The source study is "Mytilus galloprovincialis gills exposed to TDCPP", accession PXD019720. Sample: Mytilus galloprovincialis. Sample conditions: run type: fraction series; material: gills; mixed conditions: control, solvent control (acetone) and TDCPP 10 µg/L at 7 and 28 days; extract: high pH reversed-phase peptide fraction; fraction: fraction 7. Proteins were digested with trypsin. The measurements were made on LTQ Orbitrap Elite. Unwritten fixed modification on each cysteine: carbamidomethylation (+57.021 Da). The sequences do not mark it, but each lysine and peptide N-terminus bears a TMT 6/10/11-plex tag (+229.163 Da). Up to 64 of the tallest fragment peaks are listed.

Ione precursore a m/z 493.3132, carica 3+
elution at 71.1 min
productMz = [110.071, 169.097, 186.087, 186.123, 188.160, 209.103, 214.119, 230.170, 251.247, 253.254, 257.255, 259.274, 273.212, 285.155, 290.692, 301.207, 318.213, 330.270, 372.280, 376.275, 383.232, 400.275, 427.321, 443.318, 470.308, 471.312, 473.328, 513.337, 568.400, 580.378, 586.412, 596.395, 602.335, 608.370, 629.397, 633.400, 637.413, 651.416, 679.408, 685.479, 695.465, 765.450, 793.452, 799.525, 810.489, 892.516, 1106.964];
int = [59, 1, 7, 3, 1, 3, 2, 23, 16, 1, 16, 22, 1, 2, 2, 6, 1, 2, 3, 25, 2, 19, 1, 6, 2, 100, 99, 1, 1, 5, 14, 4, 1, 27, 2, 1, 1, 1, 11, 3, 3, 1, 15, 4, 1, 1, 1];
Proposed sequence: AVAHANVLPK (99%)
Calculated monoisotopic mass: 1476.9182 Da
Precursor error: -0.3 ppm
Intensity explained: 84%
Protein: Sperm-associated antigen 6 (MGAL_10B072896, A0A8B6GL71)
Taxon: Mytilus galloprovincialis
Measured neutral mass: 1476.918 Da
Residues the ladder does not order: none
Annotation:
* 471.312 = b3
* 473.328 = y2
* 110.071 = immonium H
* 608.370 = b4
* 376.275 = y1
* 230.170 = intact tag
* 400.275 = b2
* 793.452 = b6
* 586.412 = y3
* 679.408 = b5
* 186.087 = int AN
* 443.318 = a3
* 301.207 = b1
* 580.378 = a4
* 799.525 = y5
* 372.280 = a2
* 685.479 = y4
* 186.123 = int NV-CO
* 209.103 = int AH
* 285.155 = int ANV
* 214.119 = int NV
* 892.516 = b7
* 273.212 = a1
* 568.400 = y3-H2O
* 651.416 = a5